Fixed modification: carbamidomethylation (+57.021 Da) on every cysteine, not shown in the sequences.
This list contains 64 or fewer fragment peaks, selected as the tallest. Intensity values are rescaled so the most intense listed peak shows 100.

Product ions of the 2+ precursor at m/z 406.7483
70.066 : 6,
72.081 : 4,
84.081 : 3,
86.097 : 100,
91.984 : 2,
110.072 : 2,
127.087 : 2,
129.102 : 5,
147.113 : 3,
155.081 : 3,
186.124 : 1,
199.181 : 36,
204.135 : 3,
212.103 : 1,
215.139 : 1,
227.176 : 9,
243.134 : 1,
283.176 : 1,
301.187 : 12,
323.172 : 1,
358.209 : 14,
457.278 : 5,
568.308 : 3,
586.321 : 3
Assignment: LLEVGPGK - 0.99
Modifications: none
Formula: C37H65N9O11
Monoisotopic mass: 811.4804 Da
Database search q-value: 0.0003
From protein: Malonyl CoA-acyl carrier protein transacylase (fabD, A0A1Q1KLJ5)
Species: Vibrio anguillarum
Marked peaks: imm(P) 70.07; imm(V) 72.08; imm(K-NH3) 84.08; imm(L/I) 86.10; internal GP-CO 127.09; y1-H2O 129.10; y1 147.11; internal GP 155.08; y2-H2O 186.12; a2 199.18; y2 204.14; internal GPG 212.10; internal LE-CO 215.14; b2 227.18; internal LE 243.13; y3-H2O 283.18; y3 301.19; y4 358.21; y5 457.28; y6-H2O 568.31; y6 586.32

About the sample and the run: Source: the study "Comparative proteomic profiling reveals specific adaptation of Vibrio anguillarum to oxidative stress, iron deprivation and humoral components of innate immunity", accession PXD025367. The sample originates from Vibrio anguillarum. The study examines how the fish pathogen Vibrio anguillarum adapts its proteome to conditions mimicking vibriosis: growth phase, oxidative stress, iron limitation and exposure to salmon serum (complement). Cell pellets and secretomes were profiled by label-free proteomics. The peptides result from digestion with trypsin. The peptide ions were fragmented by HCD; the mass spectrometer was Q Exactive.